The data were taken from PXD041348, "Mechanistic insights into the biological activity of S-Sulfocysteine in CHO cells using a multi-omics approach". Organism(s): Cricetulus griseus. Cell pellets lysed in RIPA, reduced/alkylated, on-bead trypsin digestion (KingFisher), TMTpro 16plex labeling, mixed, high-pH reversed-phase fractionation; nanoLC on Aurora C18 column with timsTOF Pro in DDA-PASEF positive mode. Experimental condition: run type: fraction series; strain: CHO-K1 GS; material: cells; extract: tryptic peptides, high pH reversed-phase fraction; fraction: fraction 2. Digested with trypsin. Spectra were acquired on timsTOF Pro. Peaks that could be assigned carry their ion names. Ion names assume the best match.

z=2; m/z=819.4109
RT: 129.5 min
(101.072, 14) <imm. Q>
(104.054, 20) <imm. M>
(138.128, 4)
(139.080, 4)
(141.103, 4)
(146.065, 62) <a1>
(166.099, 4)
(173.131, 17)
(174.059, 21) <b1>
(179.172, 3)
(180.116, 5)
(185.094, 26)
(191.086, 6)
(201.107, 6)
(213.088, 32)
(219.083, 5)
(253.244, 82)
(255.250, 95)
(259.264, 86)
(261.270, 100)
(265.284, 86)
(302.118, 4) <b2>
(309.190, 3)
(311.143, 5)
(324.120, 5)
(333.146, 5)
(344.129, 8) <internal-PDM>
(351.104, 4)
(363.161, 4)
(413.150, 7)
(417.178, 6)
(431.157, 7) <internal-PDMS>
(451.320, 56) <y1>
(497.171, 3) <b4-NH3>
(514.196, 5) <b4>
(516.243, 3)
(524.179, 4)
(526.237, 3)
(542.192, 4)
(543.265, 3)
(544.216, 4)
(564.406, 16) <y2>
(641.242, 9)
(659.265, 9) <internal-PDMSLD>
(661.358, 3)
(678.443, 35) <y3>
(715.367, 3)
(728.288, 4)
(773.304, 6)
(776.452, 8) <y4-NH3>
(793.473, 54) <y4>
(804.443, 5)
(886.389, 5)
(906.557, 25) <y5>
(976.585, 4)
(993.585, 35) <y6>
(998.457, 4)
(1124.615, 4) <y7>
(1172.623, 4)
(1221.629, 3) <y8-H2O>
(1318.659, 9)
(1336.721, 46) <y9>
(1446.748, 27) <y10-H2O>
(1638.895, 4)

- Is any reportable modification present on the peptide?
  Yes, the peptide bears acetylation on the N-terminus and a TMTpro tag on K11.

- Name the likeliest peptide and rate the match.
  (ac)-MQPDMSLDNIK(tmtpro) - secure, 99%

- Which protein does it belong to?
  Receptor-interacting serine/threonine-protein kinase 1 (Ripk1, A0A8C2QHS8), residues 1 to 11.

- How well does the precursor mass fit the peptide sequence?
  From the calculated m/z, 819.4135, an error of -3.2 ppm follows.

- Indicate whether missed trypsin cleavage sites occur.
  The peptide contains none.